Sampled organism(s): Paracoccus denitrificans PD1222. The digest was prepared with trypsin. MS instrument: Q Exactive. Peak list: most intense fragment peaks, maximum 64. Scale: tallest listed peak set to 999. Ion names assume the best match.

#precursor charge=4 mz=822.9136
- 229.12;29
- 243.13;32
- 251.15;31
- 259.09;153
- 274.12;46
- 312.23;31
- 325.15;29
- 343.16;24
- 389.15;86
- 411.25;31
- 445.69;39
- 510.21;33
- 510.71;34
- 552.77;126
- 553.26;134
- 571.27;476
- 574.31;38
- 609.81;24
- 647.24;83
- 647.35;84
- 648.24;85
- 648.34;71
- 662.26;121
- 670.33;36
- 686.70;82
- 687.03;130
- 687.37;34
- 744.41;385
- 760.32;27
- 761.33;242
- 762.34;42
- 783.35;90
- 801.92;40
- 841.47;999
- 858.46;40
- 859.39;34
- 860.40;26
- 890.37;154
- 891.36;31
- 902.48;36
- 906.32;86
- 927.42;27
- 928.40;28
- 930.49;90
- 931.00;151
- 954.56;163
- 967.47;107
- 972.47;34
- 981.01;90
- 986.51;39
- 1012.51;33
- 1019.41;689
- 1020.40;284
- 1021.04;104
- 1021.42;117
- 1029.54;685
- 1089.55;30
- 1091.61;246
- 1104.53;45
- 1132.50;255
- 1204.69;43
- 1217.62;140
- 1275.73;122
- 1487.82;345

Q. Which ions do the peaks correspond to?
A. 411.25 (y3 +VHR), 574.31 (y4 +Y), 744.41 (y6 +GI), 841.47 (y7 +P), 954.56 (y8 +L), 1091.61 (y9 +H), 1204.69 (y10 +I), 1275.73 (y11 +A), 1487.82 (y13 +PD), 801.92 (y14(2+) +D), 858.46 (y15(2+) +L), 930.49 (y17(2+) +GS), 981.01 (y18(2+) +T), 1029.54 (y19(2+) +P), 686.70 (y19(3+)), 274.12 (b2 +IC[+57.0215]), 662.26 (b5 +VC[+57.0215]E), 761.33 (b6 +V), 890.37 (b7 +E), 1019.41 (b8 +E), 1132.50 (b9 +I), 687.37 (y12-NH3(2+)), 1021.04 (y19-NH3(2+)), 229.12 (EV internal), 243.13 (EI internal), 251.15 (IH internal), 259.09 (EE internal), 343.16 (PTGS internal), 389.15 (VC[+57.0215]E internal), 571.27 (PTGSLD internal), 647.35 (PDAIHL internal), 687.03 (y19(3+) 13C), 931.00 (y17(2+) 13C)

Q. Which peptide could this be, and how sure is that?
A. {"IC[+57.0215]VC[+57.0215]EVEEIVPTGSLDPDAIHLPGIYVHR": "99%"}